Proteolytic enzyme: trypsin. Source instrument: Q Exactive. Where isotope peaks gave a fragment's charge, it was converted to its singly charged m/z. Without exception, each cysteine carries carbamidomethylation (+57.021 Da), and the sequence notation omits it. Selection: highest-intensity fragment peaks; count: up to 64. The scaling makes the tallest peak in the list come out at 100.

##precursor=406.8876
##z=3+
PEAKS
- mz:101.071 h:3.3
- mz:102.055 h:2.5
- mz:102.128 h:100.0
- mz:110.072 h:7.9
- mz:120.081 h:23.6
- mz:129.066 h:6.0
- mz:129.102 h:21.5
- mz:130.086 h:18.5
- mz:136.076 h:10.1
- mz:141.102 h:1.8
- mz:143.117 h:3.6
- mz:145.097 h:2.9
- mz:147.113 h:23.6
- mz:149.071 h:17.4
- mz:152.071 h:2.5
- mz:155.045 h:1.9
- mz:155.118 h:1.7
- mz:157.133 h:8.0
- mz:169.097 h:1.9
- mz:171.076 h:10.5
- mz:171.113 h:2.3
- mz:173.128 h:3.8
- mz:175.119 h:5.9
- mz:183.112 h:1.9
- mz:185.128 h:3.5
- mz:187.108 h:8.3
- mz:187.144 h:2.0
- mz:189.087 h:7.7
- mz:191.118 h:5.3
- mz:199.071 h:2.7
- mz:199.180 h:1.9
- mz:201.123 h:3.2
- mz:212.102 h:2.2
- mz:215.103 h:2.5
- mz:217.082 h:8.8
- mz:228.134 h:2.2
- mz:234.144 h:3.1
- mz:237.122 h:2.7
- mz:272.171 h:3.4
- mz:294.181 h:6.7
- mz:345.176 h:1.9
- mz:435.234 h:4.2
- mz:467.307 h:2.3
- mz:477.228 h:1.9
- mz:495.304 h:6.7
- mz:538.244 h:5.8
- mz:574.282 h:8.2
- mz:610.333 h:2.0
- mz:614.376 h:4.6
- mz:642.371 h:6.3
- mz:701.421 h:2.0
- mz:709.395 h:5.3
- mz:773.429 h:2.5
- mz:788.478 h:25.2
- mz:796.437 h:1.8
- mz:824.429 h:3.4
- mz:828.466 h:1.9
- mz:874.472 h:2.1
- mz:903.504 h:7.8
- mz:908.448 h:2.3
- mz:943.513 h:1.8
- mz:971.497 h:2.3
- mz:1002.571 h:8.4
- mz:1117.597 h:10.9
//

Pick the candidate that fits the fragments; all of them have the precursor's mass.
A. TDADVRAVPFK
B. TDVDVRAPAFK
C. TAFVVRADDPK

(B)

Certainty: 99%
Ions assigned: 120.081 = Imm-F | 129.102 = y1-H2O | 130.086 = y1-NH3 | 147.113 = y1 | 183.112 = y3++ | 189.087 = a2 | 199.071 = b2-H2O | 217.082 = b2 | 294.181 = y2 | 788.478 = y7 | 903.504 = y8 | 908.448 = b9-NH3 | 1002.571 = y9 | 1117.597 = y10